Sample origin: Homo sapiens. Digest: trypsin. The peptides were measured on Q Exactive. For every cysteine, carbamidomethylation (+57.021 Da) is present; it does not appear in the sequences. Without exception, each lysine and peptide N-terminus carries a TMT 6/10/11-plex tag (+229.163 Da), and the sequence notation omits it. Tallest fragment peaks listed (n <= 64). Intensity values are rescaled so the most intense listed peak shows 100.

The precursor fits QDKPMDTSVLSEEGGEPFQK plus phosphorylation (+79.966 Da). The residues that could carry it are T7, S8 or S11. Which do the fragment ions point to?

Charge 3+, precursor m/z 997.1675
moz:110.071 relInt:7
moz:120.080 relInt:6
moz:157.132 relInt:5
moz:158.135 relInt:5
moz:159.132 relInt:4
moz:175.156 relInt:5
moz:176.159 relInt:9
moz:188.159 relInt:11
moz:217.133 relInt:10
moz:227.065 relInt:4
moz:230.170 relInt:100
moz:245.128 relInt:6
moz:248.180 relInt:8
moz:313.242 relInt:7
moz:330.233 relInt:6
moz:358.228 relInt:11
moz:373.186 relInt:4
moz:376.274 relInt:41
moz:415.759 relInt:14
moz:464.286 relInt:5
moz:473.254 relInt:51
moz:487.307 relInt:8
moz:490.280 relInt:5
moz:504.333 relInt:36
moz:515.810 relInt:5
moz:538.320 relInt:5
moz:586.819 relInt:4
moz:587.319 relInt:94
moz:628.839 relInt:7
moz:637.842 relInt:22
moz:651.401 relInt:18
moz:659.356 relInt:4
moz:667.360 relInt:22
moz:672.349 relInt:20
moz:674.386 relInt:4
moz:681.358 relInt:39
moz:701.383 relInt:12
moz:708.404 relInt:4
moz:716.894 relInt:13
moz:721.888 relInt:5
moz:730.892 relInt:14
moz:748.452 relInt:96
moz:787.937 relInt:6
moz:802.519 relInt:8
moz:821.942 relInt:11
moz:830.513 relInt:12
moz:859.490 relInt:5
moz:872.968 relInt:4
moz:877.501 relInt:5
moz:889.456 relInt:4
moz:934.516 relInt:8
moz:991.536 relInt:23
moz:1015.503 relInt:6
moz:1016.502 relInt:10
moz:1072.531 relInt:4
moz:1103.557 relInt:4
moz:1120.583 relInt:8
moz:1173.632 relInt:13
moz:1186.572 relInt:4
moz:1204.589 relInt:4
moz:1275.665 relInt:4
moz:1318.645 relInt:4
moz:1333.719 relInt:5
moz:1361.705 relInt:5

For b8^2+ at 681.358, b9^2+ at 730.892 and b8 at 1361.705, S11 gives a match and placement on S8 gives none. What is seen for b7^2+ at 637.842, b8^2+ at 681.358 and b9^2+ at 730.892 fits S11 and does not fit T7. S11 bears the modification, and the peptide is QDKPMDTSVLS[+79.9663]EEGGEPFQK.

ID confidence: 95%
Identified fragments: cleaved tag 230.170, y4 748.452, b6^2+ 587.319, b2 473.254, y1 376.274, b8^2+ 681.358, y2 504.333, y7 991.536, b7^2+ 637.842, b8-H2O^2+ 672.349, y3 651.401, b9^2+ 730.892, b3^2+ 415.759, b6 1173.632, b3 830.513, DKPM internal 701.383, b11-H3PO4^2+ 821.942, b1 358.228, PF-CO internal 217.133, a3 802.519, y8 1120.583, y2-NH3 487.307, y6 934.516, b7-H2O^2+ 628.839, imm F 120.080, a1 330.233, PF internal 245.128, b9-H2O^2+ 721.888, b4^2+ 464.286, y5 877.501, b8 1361.705, y5-H2O 859.490, a8 1333.719, b16-H3PO4^2+ 1072.531, y8-NH3 1103.557, y10-H3PO4 1318.645, PFQ internal 373.186